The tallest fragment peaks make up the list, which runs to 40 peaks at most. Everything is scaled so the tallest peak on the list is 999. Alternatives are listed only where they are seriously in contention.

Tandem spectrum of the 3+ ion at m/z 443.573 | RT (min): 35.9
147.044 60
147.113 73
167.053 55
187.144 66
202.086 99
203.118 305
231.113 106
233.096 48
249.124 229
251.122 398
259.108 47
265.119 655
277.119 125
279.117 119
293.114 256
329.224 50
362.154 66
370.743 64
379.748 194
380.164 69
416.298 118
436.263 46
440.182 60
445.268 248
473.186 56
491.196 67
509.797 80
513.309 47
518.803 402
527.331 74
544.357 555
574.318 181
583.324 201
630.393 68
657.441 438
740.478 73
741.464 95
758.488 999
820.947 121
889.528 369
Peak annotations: y1 = 147.113, int(MT) = 233.096, int(EF-CO) = 249.124, int(FM-CO) = 251.122, int(EF-H2O) = 259.108, a2 = 265.119, int(EF) = 277.119, int(FM) = 279.117, b2 = 293.114, y5++ = 329.224, int(FMT-H2O) = 362.154, y6-H2O++ = 370.743, y6++ = 379.748, int(FMT) = 380.164, y3 = 416.298, y7-H2O++ = 436.263, b3 = 440.182, y7++ = 445.268, y8-H2O++ = 509.797, y8++ = 518.803, y4-NH3 = 527.331, y4 = 544.357, y9-H2O++ = 574.318, y9++ = 583.324, y5 = 657.441, y6-H2O = 740.478, y6-NH3 = 741.464, y6 = 758.488, y7 = 889.528
Candidates:
1) YEFMTIQRLK	0.99
Monoisotopic mass: 1327.6958 Da; Share of listed intensity explained: 86%; Taxon: Homo sapiens; Order not shown by the fragments: R8-L9

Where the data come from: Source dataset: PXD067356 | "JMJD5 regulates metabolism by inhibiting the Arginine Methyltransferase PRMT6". The study covers Homo sapiens and Mus musculus. Conditions of this sample: genotype: JMJD5 wild type. Proteolysis was carried out with trypsin. Tandem mass spectra were obtained on Orbitrap Fusion Lumos by means of HCD fragmentation.